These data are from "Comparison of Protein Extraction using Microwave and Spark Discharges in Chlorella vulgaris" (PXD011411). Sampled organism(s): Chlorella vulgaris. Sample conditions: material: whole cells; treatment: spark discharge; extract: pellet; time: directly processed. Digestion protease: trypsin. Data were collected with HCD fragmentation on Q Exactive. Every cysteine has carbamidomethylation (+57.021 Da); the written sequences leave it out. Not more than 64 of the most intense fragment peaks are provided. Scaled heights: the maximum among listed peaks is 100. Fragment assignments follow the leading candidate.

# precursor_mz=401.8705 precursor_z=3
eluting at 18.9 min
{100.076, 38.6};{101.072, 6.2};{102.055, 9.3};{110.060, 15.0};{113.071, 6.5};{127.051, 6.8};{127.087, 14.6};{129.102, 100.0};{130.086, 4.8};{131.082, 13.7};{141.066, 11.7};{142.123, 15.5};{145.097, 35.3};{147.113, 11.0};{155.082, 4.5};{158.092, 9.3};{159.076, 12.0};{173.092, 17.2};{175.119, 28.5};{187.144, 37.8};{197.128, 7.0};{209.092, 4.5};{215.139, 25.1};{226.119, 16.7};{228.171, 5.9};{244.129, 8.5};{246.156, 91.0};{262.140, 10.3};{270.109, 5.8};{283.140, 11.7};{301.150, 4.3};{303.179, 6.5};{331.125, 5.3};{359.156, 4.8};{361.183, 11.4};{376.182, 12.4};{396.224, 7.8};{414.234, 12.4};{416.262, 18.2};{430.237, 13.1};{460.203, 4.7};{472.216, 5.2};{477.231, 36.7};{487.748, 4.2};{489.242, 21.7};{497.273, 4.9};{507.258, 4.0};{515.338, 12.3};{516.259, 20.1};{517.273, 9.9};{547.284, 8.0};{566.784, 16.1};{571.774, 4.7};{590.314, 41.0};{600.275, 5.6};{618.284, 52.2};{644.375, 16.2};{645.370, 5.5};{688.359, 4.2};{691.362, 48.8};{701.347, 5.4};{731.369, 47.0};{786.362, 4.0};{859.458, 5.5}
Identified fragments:
  175.119 y1 +R
  246.156 y2 +A
  361.183 y3 +D
  489.242 y4 +Q
  618.284 y5 +E
  731.369 y6 +L
  859.458 y7 +K
  430.237 y7^2+
  487.748 y8^2+ +D
  516.259 y9^2+ +G
  566.784 y10^2+ +T
  173.092 b2 +AT
  158.092 y1-17
  472.216 y4-17
  600.275 y5-18
  507.258 y9-18^2+
  155.082 b2-18
  145.097 a2
  301.150 GDK internal
  414.234 GDKL internal
  101.072 Imm-Q
  102.055 Imm-E
Best candidate: ATGDKLEQDAR - very strong, 99%
PTMs: none
Elemental formula: C48H82N16O20
Calculated mass: 1202.5891 Da
Bonds covered: 10 of 10
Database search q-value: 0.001
Protein match: Uncharacterized protein (D9Q98_005240, A0A9D4YWX8)
Precursor neutral mass: 1202.590 Da